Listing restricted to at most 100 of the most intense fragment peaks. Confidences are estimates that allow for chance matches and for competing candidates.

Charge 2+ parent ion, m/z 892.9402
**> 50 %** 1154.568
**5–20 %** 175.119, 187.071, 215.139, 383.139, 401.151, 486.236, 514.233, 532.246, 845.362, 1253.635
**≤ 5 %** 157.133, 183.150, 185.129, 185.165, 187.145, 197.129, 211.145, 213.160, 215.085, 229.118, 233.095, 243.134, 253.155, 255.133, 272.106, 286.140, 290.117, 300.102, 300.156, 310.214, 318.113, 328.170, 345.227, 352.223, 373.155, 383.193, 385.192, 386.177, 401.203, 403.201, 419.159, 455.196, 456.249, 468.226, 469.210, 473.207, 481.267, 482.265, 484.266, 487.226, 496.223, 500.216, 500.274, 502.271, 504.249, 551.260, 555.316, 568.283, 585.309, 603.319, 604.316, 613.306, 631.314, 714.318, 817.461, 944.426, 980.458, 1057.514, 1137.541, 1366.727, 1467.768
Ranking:
- EGMTLVPLVMYFNDR [firm, 99%]
Elemental formula: C80H125N19O23S2 | Calculated monoisotopic mass: 1783.8637 Da | Share of listed intensity explained: 72% | Bond coverage: 11 of 14 | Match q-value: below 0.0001 | Protein match: SsrA-binding protein (smpB, A1AZQ0) | Protein positions: 104-118 | Species: Paracoccus denitrificans
Peak labels: 175.119 y1; 183.150 internal PL-CO; 185.165 internal LV-CO; 187.071 b2; 187.145 internal TL-CO; 197.129 internal VP; 211.145 internal PL; 213.160 internal LV; 215.085 internal MT-H2O; 215.139 internal TL; 233.095 internal MT; 290.117 a3; 300.102 b3-H2O; 310.214 internal LVP; 318.113 b3; 386.177 y3-H2O; 401.151 b4-H2O; 403.201 internal GMTL; 419.159 b4; 504.249 a5; 514.233 b5-H2O; 532.246 b5; 551.260 y4; 603.319 a6; 604.316 internal PLVMY; 613.306 b6-H2O; 631.314 b6; 714.318 y5; 845.362 y6; 944.426 y7; 1057.514 y8; 1137.541 y9-NH3; 1154.568 y9; 1253.635 y10; 1366.727 y11; 1467.768 y12

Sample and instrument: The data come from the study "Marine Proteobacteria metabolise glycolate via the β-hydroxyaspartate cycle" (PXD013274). Sample species: Paracoccus denitrificans PD1222. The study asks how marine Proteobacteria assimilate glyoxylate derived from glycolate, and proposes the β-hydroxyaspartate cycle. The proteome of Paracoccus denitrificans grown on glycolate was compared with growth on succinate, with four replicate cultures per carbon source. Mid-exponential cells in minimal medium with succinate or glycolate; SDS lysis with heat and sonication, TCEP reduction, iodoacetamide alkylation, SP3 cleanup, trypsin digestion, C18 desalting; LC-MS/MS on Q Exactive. Sample conditions: strain: PD1222; material: cells; time: mid-exponential phase; extract: SDS lysate, tryptic peptides (SP3). Enzymatic digestion was performed using trypsin. Data were collected on Q Exactive.